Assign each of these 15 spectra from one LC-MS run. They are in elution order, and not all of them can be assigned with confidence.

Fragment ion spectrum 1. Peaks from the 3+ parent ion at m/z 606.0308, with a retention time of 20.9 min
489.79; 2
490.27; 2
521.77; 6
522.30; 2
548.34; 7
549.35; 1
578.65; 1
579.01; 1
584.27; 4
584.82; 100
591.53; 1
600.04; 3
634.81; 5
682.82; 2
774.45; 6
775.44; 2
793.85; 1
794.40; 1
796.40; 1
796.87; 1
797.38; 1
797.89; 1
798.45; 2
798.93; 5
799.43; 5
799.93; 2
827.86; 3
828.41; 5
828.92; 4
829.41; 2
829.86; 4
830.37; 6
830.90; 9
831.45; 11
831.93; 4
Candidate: (tmtpro)-M(ox)TGK(tmtpro)PEPK(tmtpro) - 90%
Bond coverage: 2 of 7
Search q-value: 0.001
Order taken from the database: M1-K4, P5-E6, P7-K8
Fragment matches: 521.77 (b4^2), 548.34 (y2), 549.35 (y2+i), 774.45 (y4), 775.44 (y4+i)

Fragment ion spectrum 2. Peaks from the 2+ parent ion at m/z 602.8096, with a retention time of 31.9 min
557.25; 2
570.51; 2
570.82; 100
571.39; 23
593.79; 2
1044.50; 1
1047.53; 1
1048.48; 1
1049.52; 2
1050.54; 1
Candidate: (tmtpro)-M(ox)GGMVSFR - 40%; alternatively (tmtpro)-MGGM(ox)VSFR - 20%; alternatively another sequence or form - 40%
The fragments leave the site open.
Fragment matches (first sequence): -

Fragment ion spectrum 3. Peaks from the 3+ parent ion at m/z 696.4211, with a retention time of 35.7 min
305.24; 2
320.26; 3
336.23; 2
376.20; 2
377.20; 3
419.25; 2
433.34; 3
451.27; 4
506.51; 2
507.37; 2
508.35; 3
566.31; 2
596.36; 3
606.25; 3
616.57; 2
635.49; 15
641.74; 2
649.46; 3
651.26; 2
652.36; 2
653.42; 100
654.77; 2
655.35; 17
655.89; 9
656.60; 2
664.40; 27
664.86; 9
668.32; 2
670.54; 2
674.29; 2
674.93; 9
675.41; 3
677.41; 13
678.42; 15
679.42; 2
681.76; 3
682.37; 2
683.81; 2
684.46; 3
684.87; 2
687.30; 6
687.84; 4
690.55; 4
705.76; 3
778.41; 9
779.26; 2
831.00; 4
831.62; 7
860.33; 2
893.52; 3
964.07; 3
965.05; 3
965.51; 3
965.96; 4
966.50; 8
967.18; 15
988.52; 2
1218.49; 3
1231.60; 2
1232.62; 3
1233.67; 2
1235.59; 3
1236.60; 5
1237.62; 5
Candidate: (tmtpro)-K(tmtpro)VSGTLDTPEK(tmtpro) - 90%
Bond coverage: 4 of 10
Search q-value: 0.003
Order taken from the database: K1-L6, P9-E10
Fragment matches: 451.27 (y1), 655.35 (b7^2), 677.41 (y3), 778.41 (y4), 779.26 (y4+i), 893.52 (y5)

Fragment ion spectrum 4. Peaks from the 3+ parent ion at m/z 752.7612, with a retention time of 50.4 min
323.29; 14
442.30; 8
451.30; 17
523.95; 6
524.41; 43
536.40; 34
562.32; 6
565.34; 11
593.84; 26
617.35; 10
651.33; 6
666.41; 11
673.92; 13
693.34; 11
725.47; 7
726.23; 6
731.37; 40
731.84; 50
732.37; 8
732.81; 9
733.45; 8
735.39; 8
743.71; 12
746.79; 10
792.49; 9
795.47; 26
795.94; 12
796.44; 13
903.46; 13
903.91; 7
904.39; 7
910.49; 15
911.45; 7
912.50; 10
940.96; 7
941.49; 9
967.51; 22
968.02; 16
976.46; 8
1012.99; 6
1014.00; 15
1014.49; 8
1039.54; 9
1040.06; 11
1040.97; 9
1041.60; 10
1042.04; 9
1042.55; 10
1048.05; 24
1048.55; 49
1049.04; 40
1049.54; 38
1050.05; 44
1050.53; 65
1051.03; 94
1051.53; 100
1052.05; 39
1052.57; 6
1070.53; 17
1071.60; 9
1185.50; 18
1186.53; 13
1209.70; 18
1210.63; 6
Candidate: (tmtpro)-ASVMVYDDTSK(tmtpro)K(tmtpro) - 90%
Bond coverage: 9 of 11
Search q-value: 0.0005
Order taken from the database: S2-V3, T9-S10
Fragment matches: 442.30 (y2^2), 451.30 (y1), 562.32 (b3), 651.33 (y6^2), 693.34 (b4), 746.79 (parent-H2O^3), 792.49 (b5), 903.46 (b11^2), 941.49 (y11^2), 1070.53 (b7), 1185.50 (b8)

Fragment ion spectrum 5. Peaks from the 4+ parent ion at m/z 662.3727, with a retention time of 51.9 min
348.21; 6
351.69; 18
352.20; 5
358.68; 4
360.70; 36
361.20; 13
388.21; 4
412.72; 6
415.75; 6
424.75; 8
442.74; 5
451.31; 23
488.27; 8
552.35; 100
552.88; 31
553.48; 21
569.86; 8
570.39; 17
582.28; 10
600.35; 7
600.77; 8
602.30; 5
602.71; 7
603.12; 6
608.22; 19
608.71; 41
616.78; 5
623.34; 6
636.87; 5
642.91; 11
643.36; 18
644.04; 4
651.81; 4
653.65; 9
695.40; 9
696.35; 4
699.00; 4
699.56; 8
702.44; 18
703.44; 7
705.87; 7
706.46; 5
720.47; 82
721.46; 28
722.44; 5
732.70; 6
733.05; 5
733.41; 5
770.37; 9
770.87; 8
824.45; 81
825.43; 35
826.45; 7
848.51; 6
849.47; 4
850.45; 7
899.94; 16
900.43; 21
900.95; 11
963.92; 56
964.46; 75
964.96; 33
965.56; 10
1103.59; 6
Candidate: (tmtpro)-NYLEPGK(tmtpro)EC(cam)VQPATK(tmtpro) - 99%
Bond coverage: 11 of 14
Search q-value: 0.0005
Order taken from the database: N1-Y2, P5-K7
Fragment matches: 360.70 (y4^2), 424.75 (y5^2), 451.31 (y1), 552.35 (y2), 582.28 (b2), 608.71 (y11^3), 623.34 (y3), 695.40 (b3), 696.35 (b3+i), 702.44 (y4-H2O), 705.87 (b7^2), 720.47 (y4), 721.46 (y4+i), 770.37 (b8^2), 824.45 (b4), 825.43 (b4+i), 848.51 (y5), 849.47 (y5+i), 850.45 (b9^2), 900.43 (b10^2), 964.46 (b11^2)

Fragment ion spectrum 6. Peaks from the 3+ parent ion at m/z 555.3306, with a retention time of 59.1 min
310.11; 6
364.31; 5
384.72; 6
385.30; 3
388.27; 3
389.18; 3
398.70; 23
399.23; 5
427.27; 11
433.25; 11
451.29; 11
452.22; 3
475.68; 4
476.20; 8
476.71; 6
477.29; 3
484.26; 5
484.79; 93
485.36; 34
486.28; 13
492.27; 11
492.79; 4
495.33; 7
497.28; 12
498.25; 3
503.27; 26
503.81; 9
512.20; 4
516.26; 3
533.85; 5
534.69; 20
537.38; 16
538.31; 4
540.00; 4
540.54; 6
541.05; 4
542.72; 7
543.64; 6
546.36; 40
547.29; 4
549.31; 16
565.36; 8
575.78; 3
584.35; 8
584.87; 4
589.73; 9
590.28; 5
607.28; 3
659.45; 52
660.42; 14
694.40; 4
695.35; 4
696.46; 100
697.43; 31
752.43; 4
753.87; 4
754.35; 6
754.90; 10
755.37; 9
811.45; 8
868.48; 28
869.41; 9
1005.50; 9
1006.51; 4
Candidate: (tmtpro)-QILHGDPLPLTR - 99%
Bond coverage: 7 of 11
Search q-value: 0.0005
Order taken from the database: P7-L8, P9-R12
Fragment matches: 398.70 (b4^2), 427.27 (b5^2), 433.25 (b1), 484.79 (b6^2), 486.28 (y4), 503.27 (y9^2), 546.36 (b2), 547.29 (b2+i), 549.31 (parent-H2O^3), 589.73 (b8^2), 659.45 (b3), 660.42 (b3+i), 696.46 (y6), 697.43 (y6+i), 811.45 (y7), 868.48 (y8), 869.41 (y8+i), 1005.50 (y9), 1006.51 (y9+i)

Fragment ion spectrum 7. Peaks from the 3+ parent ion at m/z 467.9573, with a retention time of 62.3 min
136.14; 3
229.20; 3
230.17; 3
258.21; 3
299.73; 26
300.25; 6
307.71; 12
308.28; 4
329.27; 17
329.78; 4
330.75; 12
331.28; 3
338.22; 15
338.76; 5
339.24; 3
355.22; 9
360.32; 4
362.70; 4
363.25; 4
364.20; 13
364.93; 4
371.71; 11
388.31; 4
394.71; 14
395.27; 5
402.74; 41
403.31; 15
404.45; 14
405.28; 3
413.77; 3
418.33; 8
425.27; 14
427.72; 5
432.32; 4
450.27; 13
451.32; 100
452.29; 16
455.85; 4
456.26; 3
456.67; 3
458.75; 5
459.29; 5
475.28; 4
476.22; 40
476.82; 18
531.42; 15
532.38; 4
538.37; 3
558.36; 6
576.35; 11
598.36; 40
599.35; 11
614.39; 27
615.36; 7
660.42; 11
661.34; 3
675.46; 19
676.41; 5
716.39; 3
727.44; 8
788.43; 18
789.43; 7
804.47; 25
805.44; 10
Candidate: (tmtpro)-AVTVEFK(tmtpro) - 95%
Bond coverage: 5 of 6
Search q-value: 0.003
Order taken from the database: A1-V2
Fragment matches: 299.73 (y2^2), 329.27 (b4-H2O^2), 338.22 (b4^2), 364.20 (y3^2), 402.74 (b5^2), 413.77 (y4^2), 451.32 (y1), 452.29 (y1+i), 475.28 (b2), 476.22 (b6^2), 558.36 (b3-H2O), 576.35 (b3), 598.36 (y2), 599.35 (y2+i), 675.46 (b4), 676.41 (b4+i), 727.44 (y3), 804.47 (b5), 805.44 (b5+i)

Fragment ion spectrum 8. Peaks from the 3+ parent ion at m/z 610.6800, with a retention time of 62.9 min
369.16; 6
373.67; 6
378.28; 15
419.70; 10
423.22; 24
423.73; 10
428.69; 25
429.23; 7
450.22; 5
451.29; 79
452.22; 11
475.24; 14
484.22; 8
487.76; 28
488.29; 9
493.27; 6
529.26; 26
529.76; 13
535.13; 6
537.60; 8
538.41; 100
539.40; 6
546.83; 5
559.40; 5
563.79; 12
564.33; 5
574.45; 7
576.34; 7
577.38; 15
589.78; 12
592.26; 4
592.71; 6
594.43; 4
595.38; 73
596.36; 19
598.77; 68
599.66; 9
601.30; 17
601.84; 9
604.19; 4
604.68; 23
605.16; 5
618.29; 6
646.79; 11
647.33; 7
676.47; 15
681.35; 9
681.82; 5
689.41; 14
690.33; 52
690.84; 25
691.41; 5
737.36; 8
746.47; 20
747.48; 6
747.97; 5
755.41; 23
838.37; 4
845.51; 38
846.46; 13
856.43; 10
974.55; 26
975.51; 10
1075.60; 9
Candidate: (tmtpro)-GLTLGVETC(cam)GSK(tmtpro) - 99%
Bond coverage: 10 of 11
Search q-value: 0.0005
Order taken from the database: G1-L2
Fragment matches: 378.28 (y4^2), 423.22 (b6^2), 428.69 (y5^2), 451.29 (y1), 452.22 (y1+i), 475.24 (b2), 484.22 (y6-H2O^2), 487.76 (b7^2), 493.27 (y6^2), 529.26 (b8-H2O^2), 538.41 (y2 or b8^2), 576.34 (b3), 577.38 (y3-H2O), 595.38 (y3), 596.36 (y3+i), 604.68 (parent-H2O^3), 618.29 (b9^2), 646.79 (b10^2), 681.35 (b11-H2O^2), 689.41 (b4), 690.33 (b11^2), 737.36 (y4-H2O), 746.47 (b5), 747.48 (b5+i), 755.41 (y4), 838.37 (y5-H2O), 845.51 (b6), 846.46 (b6+i), 856.43 (y5), 974.55 (b7), 975.51 (b7+i), 1075.60 (b8)

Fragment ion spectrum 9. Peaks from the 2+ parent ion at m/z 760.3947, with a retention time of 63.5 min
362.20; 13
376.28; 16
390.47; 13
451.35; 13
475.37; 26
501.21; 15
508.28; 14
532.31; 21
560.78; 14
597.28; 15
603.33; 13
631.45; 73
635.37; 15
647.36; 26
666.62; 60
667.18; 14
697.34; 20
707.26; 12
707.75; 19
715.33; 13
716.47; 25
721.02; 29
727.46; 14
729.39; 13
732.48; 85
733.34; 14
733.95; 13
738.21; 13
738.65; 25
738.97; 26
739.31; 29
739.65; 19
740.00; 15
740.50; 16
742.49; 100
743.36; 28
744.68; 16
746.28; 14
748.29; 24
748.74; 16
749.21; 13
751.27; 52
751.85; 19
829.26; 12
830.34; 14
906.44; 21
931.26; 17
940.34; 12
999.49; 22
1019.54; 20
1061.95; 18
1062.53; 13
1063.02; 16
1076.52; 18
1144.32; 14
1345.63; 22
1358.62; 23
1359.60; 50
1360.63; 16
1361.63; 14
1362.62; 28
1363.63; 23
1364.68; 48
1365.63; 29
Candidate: (tmtpro)-AGFYYIGPGDR - 90%
Bond coverage: 6 of 10
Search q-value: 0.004
Order taken from the database: G2-F3, P8-D10
Fragment matches: 376.28 (b1), 501.21 (y5), 597.28 (y6-NH3), 715.33 (a4), 751.27 (parent-H2O^2), 906.44 (b5), 940.34 (y8), 1019.54 (b6), 1076.52 (b7), 1144.32 (y10), 1345.63 (b10)

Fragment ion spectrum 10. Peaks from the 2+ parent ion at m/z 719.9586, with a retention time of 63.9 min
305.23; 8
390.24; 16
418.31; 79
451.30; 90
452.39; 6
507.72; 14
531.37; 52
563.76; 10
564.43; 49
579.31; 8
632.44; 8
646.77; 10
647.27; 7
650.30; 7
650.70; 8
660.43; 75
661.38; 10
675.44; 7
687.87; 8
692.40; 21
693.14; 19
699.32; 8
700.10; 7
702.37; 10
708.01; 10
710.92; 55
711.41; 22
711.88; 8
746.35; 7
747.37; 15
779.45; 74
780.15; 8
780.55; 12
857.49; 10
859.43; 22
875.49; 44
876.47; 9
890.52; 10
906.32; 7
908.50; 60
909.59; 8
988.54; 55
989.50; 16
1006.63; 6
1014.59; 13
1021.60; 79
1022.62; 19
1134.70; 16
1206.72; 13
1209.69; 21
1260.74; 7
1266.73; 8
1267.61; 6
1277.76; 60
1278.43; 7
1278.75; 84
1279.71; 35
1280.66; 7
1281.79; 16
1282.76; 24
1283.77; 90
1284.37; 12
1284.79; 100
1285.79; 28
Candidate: (tmtpro)-LLESQIK(tmtpro) - 99%
Bond coverage: 6 of 6
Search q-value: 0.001
Order taken from the database: none
Fragment matches: 390.24 (a1), 418.31 (b1), 451.30 (y1), 452.39 (y1+i), 531.37 (b2), 564.43 (y2), 632.44 (a3), 660.43 (b3), 661.38 (b3+i), 675.44 (y3-NH3), 692.40 (y3), 710.92 (parent-H2O^2), 747.37 (b4), 779.45 (y4), 857.49 (b5-H2O), 875.49 (b5), 876.47 (b5+i), 890.52 (y5-H2O), 908.50 (y5), 909.59 (y5+i), 988.54 (b6), 989.50 (b6+i), 1021.60 (y6), 1022.62 (y6+i)

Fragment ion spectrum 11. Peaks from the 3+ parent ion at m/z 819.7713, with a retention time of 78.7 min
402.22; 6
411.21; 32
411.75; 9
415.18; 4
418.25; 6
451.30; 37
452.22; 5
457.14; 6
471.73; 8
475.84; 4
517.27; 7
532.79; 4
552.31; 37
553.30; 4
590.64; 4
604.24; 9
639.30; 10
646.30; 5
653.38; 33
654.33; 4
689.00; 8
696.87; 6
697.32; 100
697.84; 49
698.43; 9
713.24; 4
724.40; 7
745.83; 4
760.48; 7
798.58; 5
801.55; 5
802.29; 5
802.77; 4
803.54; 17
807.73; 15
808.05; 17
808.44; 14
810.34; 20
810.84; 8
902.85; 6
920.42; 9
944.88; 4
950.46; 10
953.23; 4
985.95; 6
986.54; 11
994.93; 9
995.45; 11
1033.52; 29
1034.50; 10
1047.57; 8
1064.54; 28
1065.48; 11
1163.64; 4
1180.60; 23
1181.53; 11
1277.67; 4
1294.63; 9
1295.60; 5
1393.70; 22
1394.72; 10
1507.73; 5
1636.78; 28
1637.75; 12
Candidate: (tmtpro)-INNNC(cam)IFNVNEPATTK(tmtpro) - 99%
Bond coverage: 13 of 15
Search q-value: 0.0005
Order taken from the database: N4-C5
Fragment matches: 411.21 (y5^2), 418.25 (b1), 451.30 (y1), 452.22 (y1+i), 475.84 (y6^2), 532.79 (y7^2), 552.31 (y2), 553.30 (y2+i), 639.30 (y9^2), 646.30 (b3), 653.38 (y3), 654.33 (y3+i), 697.32 (b9^2), 724.40 (y4), 803.54 (y5-H2O), 810.34 (b11-H2O^2 or b11-NH3^2), 902.85 (b13^2), 920.42 (b5), 950.46 (y6), 994.93 (b15-H2O^2), 1033.52 (b6), 1034.50 (b6+i), 1047.57 (y7-NH3), 1064.54 (y7), 1065.48 (y7+i), 1163.64 (y8), 1180.60 (b7), 1181.53 (b7+i), 1277.67 (y9), 1294.63 (b8), 1295.60 (b8+i), 1393.70 (b9), 1394.72 (b9+i), 1507.73 (b10), 1636.78 (b11), 1637.75 (b11+i)

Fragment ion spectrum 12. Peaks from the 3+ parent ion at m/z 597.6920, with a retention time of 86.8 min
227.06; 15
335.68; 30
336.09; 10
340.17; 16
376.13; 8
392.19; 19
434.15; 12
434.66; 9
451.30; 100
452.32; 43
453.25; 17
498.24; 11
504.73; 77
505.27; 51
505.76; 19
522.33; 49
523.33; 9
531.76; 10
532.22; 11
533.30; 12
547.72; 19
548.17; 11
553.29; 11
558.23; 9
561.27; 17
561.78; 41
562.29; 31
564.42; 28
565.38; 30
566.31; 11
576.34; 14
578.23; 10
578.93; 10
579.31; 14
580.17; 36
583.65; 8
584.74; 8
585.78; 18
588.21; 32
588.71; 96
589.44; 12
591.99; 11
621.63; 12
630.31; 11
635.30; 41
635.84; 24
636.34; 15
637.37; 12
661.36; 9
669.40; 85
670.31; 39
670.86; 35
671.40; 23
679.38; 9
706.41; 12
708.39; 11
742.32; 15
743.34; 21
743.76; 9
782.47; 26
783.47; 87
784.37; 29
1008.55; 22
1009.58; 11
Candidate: (tmtpro)-EVHLPEIFAK(tmtpro) - 99%
Bond coverage: 8 of 9
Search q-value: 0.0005
Order taken from the database: P5-E6
Fragment matches: 335.68 (b3^2 or y3^2), 434.15 (b1), 451.30 (y1), 504.73 (y6^2), 522.33 (y2), 523.33 (y2+i), 533.30 (b2), 561.27 (y7^2), 562.29 (b7^2), 591.99 (parent-H2O^3), 630.31 (y8^2), 635.30 (b8^2), 669.40 (y3), 670.86 (b9^2), 679.38 (y9^2), 782.47 (y4), 783.47 (b4), 784.37 (b4+i), 1008.55 (y6)

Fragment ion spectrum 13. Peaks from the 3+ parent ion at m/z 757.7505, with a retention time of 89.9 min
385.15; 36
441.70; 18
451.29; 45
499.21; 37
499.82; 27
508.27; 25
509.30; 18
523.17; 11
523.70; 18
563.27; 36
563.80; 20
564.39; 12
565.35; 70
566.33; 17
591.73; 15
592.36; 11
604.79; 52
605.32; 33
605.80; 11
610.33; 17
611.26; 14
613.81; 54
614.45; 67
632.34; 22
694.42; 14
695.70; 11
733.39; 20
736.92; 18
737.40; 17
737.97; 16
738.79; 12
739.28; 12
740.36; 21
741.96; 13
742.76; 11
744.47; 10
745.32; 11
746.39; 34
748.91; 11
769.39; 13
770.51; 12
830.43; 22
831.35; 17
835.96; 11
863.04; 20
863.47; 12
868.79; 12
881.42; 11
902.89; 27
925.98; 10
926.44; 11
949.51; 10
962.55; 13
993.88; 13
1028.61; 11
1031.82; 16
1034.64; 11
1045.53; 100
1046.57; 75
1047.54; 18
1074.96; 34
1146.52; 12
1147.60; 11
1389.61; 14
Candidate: (tmtpro)-LVDHIDQTPGFSLQQLR - 90%
Bond coverage: 6 of 16
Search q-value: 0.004
Order taken from the database: L1-D3, D6-Q7, P9-F11, S12-R17
Fragment matches: 385.15 (b4^2), 441.70 (b5^2), 499.21 (b6^2 or b2-H2O), 523.70 (y9^2), 563.27 (b7^2), 604.79 (b8-H2O^2), 613.81 (b8^2), 632.34 (b3), 695.70 (y12^2), 744.47 (y6), 769.39 (b4), 1045.53 (y9), 1046.57 (y9+i), 1146.52 (y10), 1147.60 (y10+i), 1389.61 (y12)

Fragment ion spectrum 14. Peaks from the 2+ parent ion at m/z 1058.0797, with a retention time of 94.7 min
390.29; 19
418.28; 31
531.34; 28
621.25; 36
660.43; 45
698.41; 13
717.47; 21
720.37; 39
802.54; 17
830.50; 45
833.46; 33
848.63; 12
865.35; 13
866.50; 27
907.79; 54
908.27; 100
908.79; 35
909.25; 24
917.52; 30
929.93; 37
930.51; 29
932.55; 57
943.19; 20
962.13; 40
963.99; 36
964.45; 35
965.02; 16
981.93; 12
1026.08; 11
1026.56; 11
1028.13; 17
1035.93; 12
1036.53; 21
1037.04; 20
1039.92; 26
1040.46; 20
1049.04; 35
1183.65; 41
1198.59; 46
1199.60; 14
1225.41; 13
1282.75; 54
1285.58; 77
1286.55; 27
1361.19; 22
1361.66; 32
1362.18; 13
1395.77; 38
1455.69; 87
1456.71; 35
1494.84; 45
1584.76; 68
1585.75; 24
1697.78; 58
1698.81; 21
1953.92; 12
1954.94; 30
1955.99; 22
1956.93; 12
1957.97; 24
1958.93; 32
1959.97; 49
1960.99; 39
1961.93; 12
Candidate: (tmtpro)-LIEGLSHEVIVSAAC(cam)GR - 99%
Bond coverage: 10 of 16
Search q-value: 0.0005
Order taken from the database: H7-E8, S12-R17
Fragment matches: 390.29 (a1), 418.28 (b1), 531.34 (b2), 621.25 (y6), 660.43 (b3), 698.41 (b10^2), 717.47 (b4), 720.37 (y7), 802.54 (a5), 830.50 (b5), 833.46 (y8), 917.52 (b6), 932.55 (y9), 1026.56 (a7), 1036.53 (b7-H2O), 1049.04 (parent-H2O^2), 1183.65 (b8), 1198.59 (y11), 1199.60 (y11+i), 1282.75 (b9), 1285.58 (y12), 1286.55 (y12+i), 1395.77 (b10), 1455.69 (y14), 1456.71 (y14+i), 1494.84 (b11), 1584.76 (y15), 1585.75 (y15+i), 1697.78 (y16), 1698.81 (y16+i)

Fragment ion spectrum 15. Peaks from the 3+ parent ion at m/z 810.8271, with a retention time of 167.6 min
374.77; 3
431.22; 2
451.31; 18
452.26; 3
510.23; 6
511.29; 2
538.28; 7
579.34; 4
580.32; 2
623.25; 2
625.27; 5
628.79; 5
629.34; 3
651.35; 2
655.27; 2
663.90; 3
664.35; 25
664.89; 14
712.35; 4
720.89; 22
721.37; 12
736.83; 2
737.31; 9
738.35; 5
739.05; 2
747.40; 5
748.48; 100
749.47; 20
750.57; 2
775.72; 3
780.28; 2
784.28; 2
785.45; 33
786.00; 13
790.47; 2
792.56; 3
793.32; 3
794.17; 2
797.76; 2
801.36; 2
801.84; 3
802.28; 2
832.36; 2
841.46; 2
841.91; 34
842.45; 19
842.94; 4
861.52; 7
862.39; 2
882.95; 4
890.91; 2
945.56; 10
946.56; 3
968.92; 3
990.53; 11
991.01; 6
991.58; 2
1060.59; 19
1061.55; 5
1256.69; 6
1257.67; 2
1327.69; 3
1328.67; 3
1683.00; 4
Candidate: (tmtpro)-LVSDIIDPVALEIPLSK(tmtpro) - 99%
Bond coverage: 11 of 16
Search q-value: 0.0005
Order taken from the database: L1-I5, P8-V9
Fragment matches: 374.77 (y4^2), 431.22 (y5^2), 451.31 (y1), 452.26 (y1+i), 538.28 (y2), 651.35 (y3), 664.35 (b10^2), 720.89 (b11^2), 748.48 (y4), 749.47 (y4+i), 785.45 (b12^2), 832.36 (b5), 841.91 (b13^2), 861.52 (y5), 862.39 (y5+i), 945.56 (b6), 946.56 (b6+i), 990.53 (y6 or b16^2), 1060.59 (b7), 1061.55 (b7+i), 1256.69 (b9), 1257.67 (b9+i), 1327.69 (b10), 1328.67 (b10+i), 1683.00 (b13)

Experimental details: Sample organism: Homo sapiens. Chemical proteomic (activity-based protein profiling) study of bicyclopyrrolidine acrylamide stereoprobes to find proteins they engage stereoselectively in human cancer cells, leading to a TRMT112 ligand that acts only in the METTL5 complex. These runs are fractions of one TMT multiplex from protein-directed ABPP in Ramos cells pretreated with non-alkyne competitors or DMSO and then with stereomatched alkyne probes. Experimental condition: strain: Ramos; material: cells; extract: streptavidin enrichment of probe-labelled proteins (protein-directed ABPP); method: TMT multiplex, MS3, Orbitrap; multiplexed conditions: DMSO or competitors FWG-1A, FWG-1B, FWG-2A, FWG-2B (50 µM, 3 h) followed by alkyne probes FWG-3A, FWG-3B, FWG-4A, FWG-4B (10 µM, 1 h); fraction: 08. Enzyme: trypsin. The method of fragmentation was CID. The fragment scans are low resolution (about ±0.5 m/z).